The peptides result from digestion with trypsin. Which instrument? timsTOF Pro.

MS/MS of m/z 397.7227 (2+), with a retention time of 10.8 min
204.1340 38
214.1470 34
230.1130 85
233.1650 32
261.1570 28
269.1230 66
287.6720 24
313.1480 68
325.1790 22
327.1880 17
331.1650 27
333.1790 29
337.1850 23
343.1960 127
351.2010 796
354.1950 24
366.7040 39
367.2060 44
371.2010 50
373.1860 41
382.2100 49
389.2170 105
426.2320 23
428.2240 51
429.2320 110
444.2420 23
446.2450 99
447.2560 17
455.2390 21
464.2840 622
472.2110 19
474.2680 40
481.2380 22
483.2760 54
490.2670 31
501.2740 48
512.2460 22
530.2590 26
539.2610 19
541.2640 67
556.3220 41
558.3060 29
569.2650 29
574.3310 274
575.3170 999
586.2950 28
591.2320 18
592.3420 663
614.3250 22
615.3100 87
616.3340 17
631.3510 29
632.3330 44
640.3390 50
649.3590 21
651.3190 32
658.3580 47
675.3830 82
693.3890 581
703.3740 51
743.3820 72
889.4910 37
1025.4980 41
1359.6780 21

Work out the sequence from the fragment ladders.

The uncharged mass of the precursor at m/z 397.7227 (2+) is 793.431 Da.

The y-ion series, read from the C-terminus, with a start of 19.018 (water plus a proton):
y2 204.1340: +185.1162 = a gap (could be G + K, in either order)
y3 351.2010: +147.0670 = F
y4 464.2840: +113.0830 = L/I
y5 592.3420: +128.0580 = Q
y6 693.3890: +101.0470 = T
Remainder from the last y ion to MH+: 101.05 = T

These steps get as far as TTQLF[185.1162], leaving the gaps open. Leu and Ile weigh the same, so both are written L.

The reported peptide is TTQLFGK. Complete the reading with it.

185.1162 Da is GK, whose residues add up to 185.116.
Total: 793.433 Da calculated, 793.431 Da from the precursor.

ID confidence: 0.99
Fragment ions:
204.13: y2
230.11: internal TQ
233.17: internal LF-28
261.16: internal LF
313.15: b3-18
343.20: internal TQL
351.20: y3
389.22: internal QLF
426.23: b4-18
444.24: b4
447.26: y4-17
464.28: y4
490.27: internal TQLF
575.32: y5-17
592.34: y5
675.38: y6-18
693.39: y6